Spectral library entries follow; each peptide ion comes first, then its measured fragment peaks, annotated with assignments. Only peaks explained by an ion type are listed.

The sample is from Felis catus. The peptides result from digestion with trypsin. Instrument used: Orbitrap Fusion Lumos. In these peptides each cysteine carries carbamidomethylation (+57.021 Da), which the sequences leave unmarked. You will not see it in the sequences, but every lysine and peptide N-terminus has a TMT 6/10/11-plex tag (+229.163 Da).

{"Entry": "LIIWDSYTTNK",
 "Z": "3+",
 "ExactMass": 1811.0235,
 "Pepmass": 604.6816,
 "ms2": [[136.0750, 84, "Imm-Y"], [159.0909, 26, "Imm-W"], [230.1692, 46, "intact tag"], [302.1123, 8, "internal WD"], [315.2584, 9, "a1"], [337.7044, 4, "y4-18(2+)"], [343.2529, 26, "b1"], [376.2745, 65, "y1"], [415.1963, 5, "internal IWD"], [456.3370, 62, "b2"], [473.2910, 9, "y2-17"], [490.3170, 67, "y2"], [541.4252, 10, "a3"], [569.4205, 100, "b3"], [591.3645, 69, "y3"], [692.4114, 54, "y4"], [727.5052, 4, "a4"], [755.4990, 20, "b4"], [855.4730, 6, "y5"], [870.5250, 65, "b5"], [929.5661, 4, "a6"], [939.5458, 45, "b6-18"], [957.5565, 52, "b6"], [1057.5358, 4, "y7"], [1092.6228, 6, "a7"], [1102.6078, 7, "b7-18"], [1120.6174, 6, "b7"], [1203.6600, 6, "b8-18"]]}
Est. probability: 0.99

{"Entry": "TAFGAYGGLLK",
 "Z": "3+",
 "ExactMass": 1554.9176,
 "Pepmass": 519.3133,
 "ms2": [[120.0802, 6, "Imm-F"], [136.0750, 53, "Imm-Y"], [143.1172, 5, "internal GL-28"], [171.1120, 3, "internal GL"], [221.0910, 5, "internal YG"], [228.1333, 5, "internal GGL"], [230.1693, 16, "intact tag"], [245.1824, 3, "y2(2+)"], [278.1124, 6, "internal YGG"], [331.2169, 4, "b1"], [376.2745, 81, "y1"], [402.2534, 10, "b2"], [489.3581, 95, "y2"], [521.3279, 2, "a3"], [549.3216, 8, "b3"], [602.4413, 9, "y3"], [606.3428, 40, "b4"], [649.3848, 20, "a5"], [659.4632, 16, "y4"], [677.3793, 100, "b5"], [716.4841, 30, "y5"], [812.4468, 5, "a6"], [840.4418, 13, "b6"], [879.5447, 3, "y6"], [897.4631, 14, "b7"], [926.4883, 4, "a8"], [954.4838, 63, "b8"], [1039.5751, 3, "a9"], [1067.5667, 6, "b9"]]}
Est. probability: 0.99

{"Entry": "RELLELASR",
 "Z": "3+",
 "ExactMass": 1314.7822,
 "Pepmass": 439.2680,
 "ms2": [[102.0546, 15, "Imm-E"], [112.0866, 24, "Imm-R-17"], [158.0916, 18, "y1-17"], [175.1183, 61, "y1"], [193.6385, 20, "b1(2+)"], [230.1698, 39, "intact tag"], [245.1230, 29, "y2-17"], [258.1601, 26, "b2(2+)"], [262.1514, 13, "y2"], [314.7019, 27, "b3(2+)"], [333.1867, 42, "y3"], [371.2448, 23, "b4(2+)"], [433.2631, 19, "precursor-18(3+)"], [435.7648, 92, "b5(2+)"], [446.2702, 67, "y4"], [492.3059, 48, "b6(2+)"], [498.2857, 56, "b2-17"], [527.8252, 46, "b7(2+)"], [557.3029, 35, "y5-18"], [575.3126, 67, "y5"], [611.3694, 100, "b3-17"], [688.4012, 24, "y6"], [724.4559, 21, "b4-17"], [801.4795, 18, "y7"], [853.5013, 16, "b5-17"], [870.5188, 20, "b5"], [930.5250, 20, "y8"]]}
Est. probability: 0.99

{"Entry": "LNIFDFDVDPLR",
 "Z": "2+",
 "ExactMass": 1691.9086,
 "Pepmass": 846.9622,
 "ms2": [[112.0867, 1, "Imm-R-17"], [120.0802, 3, "Imm-F"], [158.0920, 2, "y1-17"], [175.1181, 20, "y1"], [183.1480, 3, "internal PL-28"], [211.1431, 4, "internal PL"], [213.0857, 1, "internal DP"], [228.1342, 1, "internal NI"], [230.1692, 18, "intact tag"], [263.1018, 2, "internal FD"], [271.1759, 1, "y2-17"], [315.2584, 8, "a1"], [343.2533, 13, "b1"], [367.2437, 4, "y3-18"], [368.2281, 11, "y3-17"], [385.2545, 100, "y3"], [429.3023, 2, "a2"], [457.2956, 16, "b2"], [483.2547, 2, "y4-17"], [500.2823, 1, "y4"], [542.3846, 10, "a3"], [570.3796, 11, "b3"], [599.3489, 11, "y5"], [689.4518, 2, "a4"], [717.4475, 7, "b4"], [832.4736, 24, "b5"], [838.4479, 2, "precursor-17(2+)"], [861.4428, 10, "y7"], [976.4700, 2, "y8"], [979.5368, 3, "b6"], [1094.5667, 19, "b7"], [1123.5372, 5, "y9"], [1193.6355, 3, "b8"], [1290.6500, 2, "b9-18"], [1291.6416, 2, "b9-17"], [1308.6610, 28, "b9"], [1350.6609, 5, "y11"]]}
Est. probability: 0.99